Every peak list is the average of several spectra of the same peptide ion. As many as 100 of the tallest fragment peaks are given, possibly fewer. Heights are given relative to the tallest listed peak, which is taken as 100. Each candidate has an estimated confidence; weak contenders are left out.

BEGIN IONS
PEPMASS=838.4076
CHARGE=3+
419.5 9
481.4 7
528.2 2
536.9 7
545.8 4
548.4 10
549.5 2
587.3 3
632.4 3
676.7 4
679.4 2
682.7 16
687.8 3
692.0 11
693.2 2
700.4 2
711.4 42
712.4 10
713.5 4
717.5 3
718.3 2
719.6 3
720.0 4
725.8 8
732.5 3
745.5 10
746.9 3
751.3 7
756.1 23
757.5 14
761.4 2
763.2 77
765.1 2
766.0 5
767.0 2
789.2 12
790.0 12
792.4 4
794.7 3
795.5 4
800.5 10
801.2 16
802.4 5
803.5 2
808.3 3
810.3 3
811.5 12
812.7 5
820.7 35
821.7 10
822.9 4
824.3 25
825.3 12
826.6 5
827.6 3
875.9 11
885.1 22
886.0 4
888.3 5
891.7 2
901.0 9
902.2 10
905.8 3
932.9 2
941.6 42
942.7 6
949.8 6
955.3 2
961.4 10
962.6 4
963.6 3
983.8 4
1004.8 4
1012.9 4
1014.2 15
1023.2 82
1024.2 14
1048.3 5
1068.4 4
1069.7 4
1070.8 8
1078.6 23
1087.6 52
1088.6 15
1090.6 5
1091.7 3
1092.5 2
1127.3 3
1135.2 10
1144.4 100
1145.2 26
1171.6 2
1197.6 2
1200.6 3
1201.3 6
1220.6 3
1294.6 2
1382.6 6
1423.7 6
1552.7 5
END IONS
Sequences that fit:
1) LLLEYLEEKYEEHLYERDE | high
Mods: none
Intensity explained: 65%
Backbone bonds with an ion: 15 of 18
Order taken from the database: E16-E19
Labelled peaks: y4 548.4, y4 M+1 549.5, b5 632.4, y15 3+ or y10-H2O 2+ 682.7, y10 2+ 692.0, y5 711.4, b6 745.5, y11 2+ 756.1, y17 3+ 763.2, y12-H2O 2+ 811.5, y12 2+ 820.7, y6 824.3, y6 M+1 825.3, y13-H2O 2+ 875.9, y13 2+ 885.1, b14 2+ 902.2, y14 2+ 941.6, y7 961.4, y7 M+1 962.6, y15-H2O 2+ 1014.2, y15 2+ 1023.2, y16-H2O 2+ 1078.6, y16 2+ 1087.6, y8 1090.6, y8 M+1 1091.7, y17-H2O 2+ 1135.2, y17 2+ 1144.4, y18 2+ 1200.6, b10 1294.6, y10 1382.6, b11 1423.7, b12 1552.7

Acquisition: The sample was obtained from Homo sapiens. How were the ions fragmented? By CID. Fragments were measured at unit resolution, so match them within 0.5 m/z.